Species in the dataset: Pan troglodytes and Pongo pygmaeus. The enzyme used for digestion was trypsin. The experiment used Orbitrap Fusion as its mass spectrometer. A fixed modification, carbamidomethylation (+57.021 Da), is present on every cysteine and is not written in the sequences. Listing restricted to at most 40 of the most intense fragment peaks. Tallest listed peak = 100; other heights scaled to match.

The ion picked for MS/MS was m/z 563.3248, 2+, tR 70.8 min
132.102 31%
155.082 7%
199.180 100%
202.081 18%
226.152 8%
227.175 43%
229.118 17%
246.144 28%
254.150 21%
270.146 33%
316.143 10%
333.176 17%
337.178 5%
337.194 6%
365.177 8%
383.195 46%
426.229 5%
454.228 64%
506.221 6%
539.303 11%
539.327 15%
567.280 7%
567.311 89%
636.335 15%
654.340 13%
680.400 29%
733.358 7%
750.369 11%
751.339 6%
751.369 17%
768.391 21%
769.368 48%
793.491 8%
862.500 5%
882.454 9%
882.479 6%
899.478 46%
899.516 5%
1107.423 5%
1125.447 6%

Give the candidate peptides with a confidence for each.
  ILPGVEALSNI (firm)

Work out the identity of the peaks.
  132.102 y1
  199.180 a2
  227.175 b2
  229.118 y2-NH3
  246.144 y2
  254.150 int PGV
  333.176 y3
  383.195 int PGVE
  454.228 int PGVEA
  567.311 int PGVEAL
  680.400 b7
  793.491 b8
  862.500 b9-H2O
  882.454 y9-NH3
  899.478 y9

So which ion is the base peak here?
The signal at m/z 199.180 corresponds to a2, namely the first 2 residues (IL), charge 1+, minus CO.

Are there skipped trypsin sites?
There are none.

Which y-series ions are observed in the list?
y1, y2, y3 and y9.